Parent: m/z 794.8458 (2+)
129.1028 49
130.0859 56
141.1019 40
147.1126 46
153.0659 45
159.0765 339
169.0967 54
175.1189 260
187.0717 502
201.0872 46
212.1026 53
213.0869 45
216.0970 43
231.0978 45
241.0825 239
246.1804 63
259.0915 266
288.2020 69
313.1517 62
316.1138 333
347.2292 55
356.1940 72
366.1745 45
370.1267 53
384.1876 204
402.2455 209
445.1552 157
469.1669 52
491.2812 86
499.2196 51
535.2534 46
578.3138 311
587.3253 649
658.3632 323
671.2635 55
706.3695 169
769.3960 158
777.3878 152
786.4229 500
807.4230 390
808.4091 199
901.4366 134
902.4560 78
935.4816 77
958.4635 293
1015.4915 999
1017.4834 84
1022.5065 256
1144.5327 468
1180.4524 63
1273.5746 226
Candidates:
* DAEEEGGDQAGQNIR - secure
Formula: C61H97N21O29; Theoretical neutral mass: 1587.6761 Da; Precursor mass error: +0.6 ppm; From protein: Pre-mRNA-splicing factor ATP-dependent RNA helicase PRP16 (DHX38, Q92620); Residues: 91-105; Organism: Homo sapiens; Measured neutral mass: 1587.677 Da
Labelled peaks: y1 = 175.12, y2 = 288.20, y3 = 402.25, y5 = 587.33, y6 = 658.36, y7 = 786.42, y9 = 958.46, y10 = 1015.49, y11 = 1144.53, y12 = 1273.57, b2 = 187.07, b3 = 316.11, b4 = 445.16, y7-NH3 = 769.40, a2 = 159.08, internal AE = 201.09, internal EE-CO = 231.10, internal EE-H2O = 241.08, internal EE = 259.09, internal QNI = 356.19

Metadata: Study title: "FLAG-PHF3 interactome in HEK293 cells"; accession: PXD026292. Species: Homo sapiens. Sample conditions: strain: HEK293T; material: cells (anti-FLAG immunoprecipitate); treatment: empty vector control; time: 48 h after transfection; extract: glycine eluate, trypsin digest. Protease for the digest: trypsin. Instrument = Q Exactive; fragmentation = HCD.